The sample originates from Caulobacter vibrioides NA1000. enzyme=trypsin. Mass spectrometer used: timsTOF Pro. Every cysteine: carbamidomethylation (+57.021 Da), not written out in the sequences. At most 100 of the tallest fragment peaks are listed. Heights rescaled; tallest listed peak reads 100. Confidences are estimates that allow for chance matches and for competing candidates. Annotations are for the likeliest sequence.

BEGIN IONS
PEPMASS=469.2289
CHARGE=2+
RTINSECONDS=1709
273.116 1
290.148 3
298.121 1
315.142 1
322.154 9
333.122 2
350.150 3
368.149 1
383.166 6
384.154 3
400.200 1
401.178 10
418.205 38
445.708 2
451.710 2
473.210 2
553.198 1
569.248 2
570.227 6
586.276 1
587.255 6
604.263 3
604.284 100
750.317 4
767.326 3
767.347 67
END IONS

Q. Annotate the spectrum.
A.
y2	290.148
y3	418.205
y4	604.284
y5	767.347
y2-NH3	273.116
y3-H2O	400.200
y3-NH3	401.178
y4-H2O	586.276
y4-NH3	587.255
y5-NH3	750.317
int YW-CO	322.154
int YW	350.150

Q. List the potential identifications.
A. GLYWQDR
Confidence: firm

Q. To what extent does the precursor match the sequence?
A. The calculated value is m/z 469.2300, and the resulting error is -2.3 ppm.